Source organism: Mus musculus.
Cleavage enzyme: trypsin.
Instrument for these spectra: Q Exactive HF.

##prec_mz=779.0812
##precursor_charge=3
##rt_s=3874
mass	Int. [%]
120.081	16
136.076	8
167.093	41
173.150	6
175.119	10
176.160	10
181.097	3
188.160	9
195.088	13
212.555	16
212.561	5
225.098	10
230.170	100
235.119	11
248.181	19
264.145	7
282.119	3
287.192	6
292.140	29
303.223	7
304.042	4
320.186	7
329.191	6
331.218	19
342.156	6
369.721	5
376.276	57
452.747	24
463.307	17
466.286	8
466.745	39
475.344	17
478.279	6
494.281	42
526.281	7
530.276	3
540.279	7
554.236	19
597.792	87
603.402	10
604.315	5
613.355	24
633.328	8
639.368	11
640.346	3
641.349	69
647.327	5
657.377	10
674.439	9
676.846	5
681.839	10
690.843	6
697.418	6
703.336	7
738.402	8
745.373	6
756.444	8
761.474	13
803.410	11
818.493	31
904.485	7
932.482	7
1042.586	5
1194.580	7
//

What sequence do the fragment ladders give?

The precursor is at m/z 779.0812, its charge is 3+, and its neutral mass is 2334.222 Da.

Start at 19.018 (water plus a proton) and follow the y series from the C-terminus:
y1 376.276: +357.258 = K(+229.16)
y2 475.344: +99.068 = V
y3 603.402: +128.058 = Q
y4 674.439: +71.037 = A
y5 761.474: +87.035 = S
y6 818.493: +57.019 = G
y8 1042.586: +224.093 = perhaps H + S (order unknown)
Taking the last y ion from MH+ leaves 1292.64 = an unassigned stretch

For the b series, read from the N-terminus and start from a proton (1.007):
b1 331.218: +330.211 = T with the terminal +229.16
b2 494.281: +163.063 = Y
b3 641.349: +147.068 = F
b4 738.402: +97.053 = P
b5 932.482: +194.080 = H(+57.02)
b7 1194.580: +262.098 = perhaps D + F, or M + M (order unknown)

Given the precursor mass, the b ion at 1194.580 and the y ion at 1042.586 break bonds that are 99.07 apart: V

Combined: (tmt)-TYFPH(cam)<gap 262.098>V<gap 224.093>GSAQVK(tmt). These steps give only the mass of each gap.

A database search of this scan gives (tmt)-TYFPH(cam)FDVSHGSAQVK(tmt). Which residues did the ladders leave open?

- FD: calculated 262.095, observed 262.098
- SH: calculated 224.091, observed 224.093
Whole peptide: calculated 2334.216 Da, measured 2334.222.

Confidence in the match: 0.90
Marked peaks:
mz,ion
120.08,F immonium
136.08,Y immonium
167.09,HG-CO internal
195.09,HG internal
225.10,SH internal
230.17,intact tag
264.15,PH(cam)-CO internal
282.12,SHG internal
292.14,PH(cam) internal
303.22,a1
331.22,b1
342.16,H(cam)F internal
376.28,y1
466.29,a2
466.75,b5^2
475.34,y2
478.28,y7^2
494.28,b2
540.28,b6^2
554.24,PH(cam)FD internal
597.79,b7^2
603.40,y3
613.36,a3
641.35,b3
647.33,b8^2
674.44,y4
681.84,b9-H2O^2
690.84,b9^2
738.40,b4
761.47,y5
818.49,y6
904.49,a5
932.48,b5
1042.59,y8
1194.58,b7